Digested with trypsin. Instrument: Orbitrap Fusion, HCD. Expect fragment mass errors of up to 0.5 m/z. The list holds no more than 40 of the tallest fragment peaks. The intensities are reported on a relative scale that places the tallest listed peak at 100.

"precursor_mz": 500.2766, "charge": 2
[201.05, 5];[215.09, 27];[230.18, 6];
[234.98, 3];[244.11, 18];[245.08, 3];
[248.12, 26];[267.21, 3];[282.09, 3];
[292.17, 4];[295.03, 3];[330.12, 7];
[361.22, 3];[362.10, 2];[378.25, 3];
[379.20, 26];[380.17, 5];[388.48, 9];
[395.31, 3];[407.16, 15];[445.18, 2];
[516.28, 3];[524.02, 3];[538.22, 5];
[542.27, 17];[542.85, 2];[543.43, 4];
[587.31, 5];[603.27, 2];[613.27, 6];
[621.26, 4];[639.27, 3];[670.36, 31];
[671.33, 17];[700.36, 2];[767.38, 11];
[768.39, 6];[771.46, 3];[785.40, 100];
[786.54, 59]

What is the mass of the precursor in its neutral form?
The value is 998.539 Da, the product of (m/z − 1.00728) and 2.

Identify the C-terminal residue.
Lysine [K].

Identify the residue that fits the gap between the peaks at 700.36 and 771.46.
The residue mass of alanine (A) is 71.04, which matches the gap of 71.10.

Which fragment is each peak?
ion	m/z
y4	388.48
y5^2+ +A	230.18
y6 +G	516.28
y7 +A	587.31
y8 +L	700.36
y9 +A	771.46
b3-H2O	282.09
b4-H2O	395.31
a2	201.05

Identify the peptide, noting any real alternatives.
EVALAGAPGSK - good